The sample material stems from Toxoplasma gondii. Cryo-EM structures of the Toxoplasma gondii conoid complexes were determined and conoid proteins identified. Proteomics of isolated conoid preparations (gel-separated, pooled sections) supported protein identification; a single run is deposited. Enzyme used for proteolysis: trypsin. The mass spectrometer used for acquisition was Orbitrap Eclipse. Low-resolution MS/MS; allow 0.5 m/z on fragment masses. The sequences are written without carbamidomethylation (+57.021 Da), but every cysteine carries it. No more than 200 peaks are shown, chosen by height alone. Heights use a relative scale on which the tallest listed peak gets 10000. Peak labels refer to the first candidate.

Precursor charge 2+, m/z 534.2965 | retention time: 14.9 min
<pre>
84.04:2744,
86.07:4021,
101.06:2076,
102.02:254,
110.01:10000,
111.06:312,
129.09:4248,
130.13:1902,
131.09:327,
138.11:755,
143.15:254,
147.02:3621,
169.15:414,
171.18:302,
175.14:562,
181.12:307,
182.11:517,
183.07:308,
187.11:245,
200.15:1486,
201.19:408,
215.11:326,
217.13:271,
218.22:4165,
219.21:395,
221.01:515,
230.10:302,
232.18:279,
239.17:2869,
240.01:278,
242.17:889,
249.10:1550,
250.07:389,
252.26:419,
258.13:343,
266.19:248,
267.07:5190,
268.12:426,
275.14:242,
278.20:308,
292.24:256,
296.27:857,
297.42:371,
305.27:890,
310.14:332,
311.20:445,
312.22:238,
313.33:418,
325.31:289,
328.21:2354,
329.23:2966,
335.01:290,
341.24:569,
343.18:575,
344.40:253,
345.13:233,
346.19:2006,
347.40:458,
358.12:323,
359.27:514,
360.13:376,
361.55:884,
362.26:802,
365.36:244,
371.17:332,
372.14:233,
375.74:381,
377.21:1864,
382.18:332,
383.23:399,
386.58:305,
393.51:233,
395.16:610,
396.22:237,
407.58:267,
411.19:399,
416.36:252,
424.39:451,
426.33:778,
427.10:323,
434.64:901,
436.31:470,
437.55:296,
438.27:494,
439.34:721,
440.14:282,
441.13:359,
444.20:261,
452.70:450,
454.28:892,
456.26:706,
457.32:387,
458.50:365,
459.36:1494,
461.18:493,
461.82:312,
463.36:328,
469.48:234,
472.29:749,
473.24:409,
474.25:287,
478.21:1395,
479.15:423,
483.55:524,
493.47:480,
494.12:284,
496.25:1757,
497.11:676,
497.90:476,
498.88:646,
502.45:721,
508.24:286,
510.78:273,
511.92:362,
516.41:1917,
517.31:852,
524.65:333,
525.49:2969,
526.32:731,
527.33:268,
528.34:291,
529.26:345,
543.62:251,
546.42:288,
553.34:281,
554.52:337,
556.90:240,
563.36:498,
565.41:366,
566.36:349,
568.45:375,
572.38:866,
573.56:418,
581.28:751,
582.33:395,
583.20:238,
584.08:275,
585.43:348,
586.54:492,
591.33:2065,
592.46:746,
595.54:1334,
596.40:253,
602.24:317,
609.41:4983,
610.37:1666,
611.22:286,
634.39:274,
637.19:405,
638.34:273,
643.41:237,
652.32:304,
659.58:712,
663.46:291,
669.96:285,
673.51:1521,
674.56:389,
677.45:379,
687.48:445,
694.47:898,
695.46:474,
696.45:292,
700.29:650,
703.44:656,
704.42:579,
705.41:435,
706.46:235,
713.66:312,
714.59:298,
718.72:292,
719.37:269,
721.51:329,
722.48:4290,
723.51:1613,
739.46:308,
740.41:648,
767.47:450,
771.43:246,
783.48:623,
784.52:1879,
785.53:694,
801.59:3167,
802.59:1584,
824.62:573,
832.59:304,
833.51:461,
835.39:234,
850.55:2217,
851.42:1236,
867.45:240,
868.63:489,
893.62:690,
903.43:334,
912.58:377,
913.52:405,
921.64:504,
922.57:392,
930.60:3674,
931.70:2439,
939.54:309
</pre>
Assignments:
L/I immonium: 86.07
y1-H2O: 129.09
y1: 147.02
y2-H2O: 200.15
y2: 218.22
a2: 239.17
b2-H2O: 249.10
b2: 267.07
b5^2: 305.27
y3-H2O or y6-H2O^2: 328.21
y3-NH3: 329.23
y3: 346.19
b3-H2O: 377.21
y4: 459.36
b4-H2O: 478.21
b4: 496.25
b4 isotope: 497.11
prec-H2O^2: 525.49
y5: 572.38
y5 isotope: 573.56
b5-H2O: 591.33
b5-H2O isotope: 592.46
b5: 609.41
b5 isotope: 610.37
y6: 673.51
y6 isotope: 674.56
a6: 694.47
b6: 722.48
b6 isotope: 723.51
y7-NH3: 784.52
y7-NH3 isotope: 785.53
y7: 801.59
y7 isotope: 802.59
b7-NH3: 833.51
b7: 850.55
b7 isotope: 851.42
y8: 930.60
y8 isotope: 931.70
Ranked matches:
1. HEQTLIQAK, 99%
Formula: C46H78N14O15; Calculated mass: 1066.5771 Da; Precursor error: +1.3 ppm; Share of listed intensity explained: 50%; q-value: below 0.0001; Protein: PH domain-containing protein (TGME49_208340, S8GKP6); Protein's organism: Toxoplasma gondii; Measured neutral mass: 1066.578 Da; Order not shown by the fragments: none